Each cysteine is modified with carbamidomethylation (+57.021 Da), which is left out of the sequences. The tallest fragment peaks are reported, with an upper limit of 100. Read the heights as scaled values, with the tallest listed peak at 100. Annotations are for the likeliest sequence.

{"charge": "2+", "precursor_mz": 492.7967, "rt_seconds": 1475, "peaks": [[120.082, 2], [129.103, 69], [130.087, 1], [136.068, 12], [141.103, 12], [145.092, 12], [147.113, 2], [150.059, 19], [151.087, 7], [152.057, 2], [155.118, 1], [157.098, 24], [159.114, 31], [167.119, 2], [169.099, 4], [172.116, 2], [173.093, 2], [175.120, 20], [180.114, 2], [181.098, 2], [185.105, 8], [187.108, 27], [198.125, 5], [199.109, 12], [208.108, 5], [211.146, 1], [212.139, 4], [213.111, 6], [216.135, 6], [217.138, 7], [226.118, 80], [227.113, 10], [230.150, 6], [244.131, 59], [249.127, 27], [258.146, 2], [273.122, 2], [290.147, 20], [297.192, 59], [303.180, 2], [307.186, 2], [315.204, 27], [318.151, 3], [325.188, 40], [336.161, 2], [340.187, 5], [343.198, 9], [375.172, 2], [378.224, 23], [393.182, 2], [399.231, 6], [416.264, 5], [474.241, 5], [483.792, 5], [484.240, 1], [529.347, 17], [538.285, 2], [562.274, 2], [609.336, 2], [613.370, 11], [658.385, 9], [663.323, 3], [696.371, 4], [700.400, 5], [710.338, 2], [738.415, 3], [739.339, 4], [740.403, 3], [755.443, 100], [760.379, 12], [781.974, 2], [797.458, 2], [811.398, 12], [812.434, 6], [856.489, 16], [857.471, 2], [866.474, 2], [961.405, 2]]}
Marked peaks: 175.120 y_1, 212.139 b_2-H2O, 230.150 b_2, 303.180 y_2, 340.187 internal PEL, 378.224 y_6^2, 399.231 y_3-NH3, 416.264 y_3, 483.792 parent-H2O^2, 529.347 y_4, 658.385 y_5, 738.415 y_6-NH3, 755.443 y_6, 856.489 y_7
Proposed peptide: KTPELLQR (confidence 0.99)
Modifications: none; Formula: C43H77N13O13; Share of listed intensity explained: 24%; From protein: UbiB (ubiB, Q576Q1); Order not shown by the fragments: none

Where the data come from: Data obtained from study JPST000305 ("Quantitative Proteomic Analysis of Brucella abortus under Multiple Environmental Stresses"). The biological material was derived from Brucella abortus. Sample conditions: strain: 104-M; material: cells. The protein sample was treated with trypsin for digestion. Data acquired on Q Exactive.